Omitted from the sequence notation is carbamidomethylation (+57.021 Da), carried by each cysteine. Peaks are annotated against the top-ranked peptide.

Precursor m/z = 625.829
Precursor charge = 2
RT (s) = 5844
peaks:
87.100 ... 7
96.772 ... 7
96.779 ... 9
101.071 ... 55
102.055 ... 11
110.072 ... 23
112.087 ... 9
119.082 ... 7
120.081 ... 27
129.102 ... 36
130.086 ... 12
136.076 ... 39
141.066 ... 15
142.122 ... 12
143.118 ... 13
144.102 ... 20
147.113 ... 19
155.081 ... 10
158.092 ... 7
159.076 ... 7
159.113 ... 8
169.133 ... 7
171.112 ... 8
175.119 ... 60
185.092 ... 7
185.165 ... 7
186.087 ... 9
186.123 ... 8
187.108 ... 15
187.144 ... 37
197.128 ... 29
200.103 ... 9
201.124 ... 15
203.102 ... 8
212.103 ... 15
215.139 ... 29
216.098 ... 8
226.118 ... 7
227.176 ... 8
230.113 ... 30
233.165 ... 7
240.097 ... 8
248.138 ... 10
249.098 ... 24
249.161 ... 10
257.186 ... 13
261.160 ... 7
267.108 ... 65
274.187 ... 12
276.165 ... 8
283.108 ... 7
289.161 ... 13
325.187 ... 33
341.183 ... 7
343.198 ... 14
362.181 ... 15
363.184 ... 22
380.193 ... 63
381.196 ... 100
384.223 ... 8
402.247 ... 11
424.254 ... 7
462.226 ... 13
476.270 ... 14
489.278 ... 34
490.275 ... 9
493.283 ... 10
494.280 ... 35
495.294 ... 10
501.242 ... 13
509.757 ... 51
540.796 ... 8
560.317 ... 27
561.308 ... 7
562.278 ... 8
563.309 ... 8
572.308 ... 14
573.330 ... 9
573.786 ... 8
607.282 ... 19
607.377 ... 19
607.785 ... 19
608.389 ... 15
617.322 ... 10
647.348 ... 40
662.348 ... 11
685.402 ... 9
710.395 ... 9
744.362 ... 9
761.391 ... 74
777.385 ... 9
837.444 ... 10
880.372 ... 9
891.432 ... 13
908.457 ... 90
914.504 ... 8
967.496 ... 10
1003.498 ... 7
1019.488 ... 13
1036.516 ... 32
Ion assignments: imm(Q) (101.071) | imm(R-NH3) (112.087) | imm(F) (120.081) | SA-H2O internal (141.066) | y1-NH3 (158.092) | SA internal (159.076) | y1 (175.119) | a2 (187.144) | b2-H2O (197.128) | SL internal (201.124) | TQ-H2O internal (212.103) | b2 (215.139) | TQ internal (230.113) | y2 (289.161) | b3-H2O (325.187) | b3 (343.198) | y7 2+ (381.196) | y3 (402.247) | y4 (489.278) | y9-H2O 2+ (509.757) | y5 (560.317) | y6 (647.348) | b7-H2O (744.362) | y7 (761.391) | y8-NH3 (891.432) | y8 (908.457) | y9-NH3 (1019.488) | y9 (1036.516)
Proposed peptides:
#1 LTQFNSASLNR: 99%
Chemical formula: C53H87N17O18; Matched intensity: 48%; Bonds covered: 9 of 10; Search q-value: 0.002; Termini: one end was not made by the enzyme

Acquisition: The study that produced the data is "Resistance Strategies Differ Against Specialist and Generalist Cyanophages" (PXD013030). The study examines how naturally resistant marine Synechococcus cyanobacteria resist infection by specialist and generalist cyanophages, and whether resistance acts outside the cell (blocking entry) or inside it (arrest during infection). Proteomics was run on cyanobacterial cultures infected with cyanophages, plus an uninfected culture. Sample conditions: organism: Synechococcus; treatment: cyanophage infection. Enzyme: trypsin. Fragmentation by HCD; spectra measured on Q Exactive.